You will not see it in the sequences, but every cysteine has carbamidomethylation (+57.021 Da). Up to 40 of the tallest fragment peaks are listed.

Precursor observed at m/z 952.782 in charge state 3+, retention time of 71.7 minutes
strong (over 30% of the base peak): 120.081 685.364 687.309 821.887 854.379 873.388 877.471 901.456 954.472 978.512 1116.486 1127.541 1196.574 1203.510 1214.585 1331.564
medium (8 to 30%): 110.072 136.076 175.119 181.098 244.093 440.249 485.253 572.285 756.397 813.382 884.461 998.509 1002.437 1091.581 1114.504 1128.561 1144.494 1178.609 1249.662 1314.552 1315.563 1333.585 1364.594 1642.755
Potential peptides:
- SALYHIAQNESPTLQSNEWSDYFR [almost certain, 99%]
Mods: none; Share of listed intensity explained: 67%; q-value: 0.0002; Protein match: Serine/threonine-protein kinase TAO1 (Taok1, Q5F2E8); Protein positions: 232-255; Species: Mus musculus; Order taken from the database: S1-H5, P12-L14, S20-D21, Y22-F23
Fragment ions:
y9 1203.510
b11 1214.585
y6 873.388
y10 1331.564
y5 687.309
imm. F 120.081
b10 1127.541
y8 1116.486
b11-H2O 1196.574
y13++ 821.887
b6 685.364
b8 884.461
y7 1002.437
imm. Y 136.076
y3 485.253
y13 1642.755
y10-NH3 iso1 1315.563
b7 756.397
int(NE) 244.093
y10-NH3 1314.552
y1 175.119
int(PTLQ) 440.249
imm. H 110.072
b9 998.509
b5 572.285

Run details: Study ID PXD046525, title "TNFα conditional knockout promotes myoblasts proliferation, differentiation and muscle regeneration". The specimen is from Mus musculus. Recorded for this sample: material: primary myoblasts; genotype: floxed control (Tnf flox); time: 2 days differentiation; extract: cytoplasmic protein fraction. Digestion of the proteins employed trypsin. Instrument used: Orbitrap Exploris 480. Fragmentation used: HCD.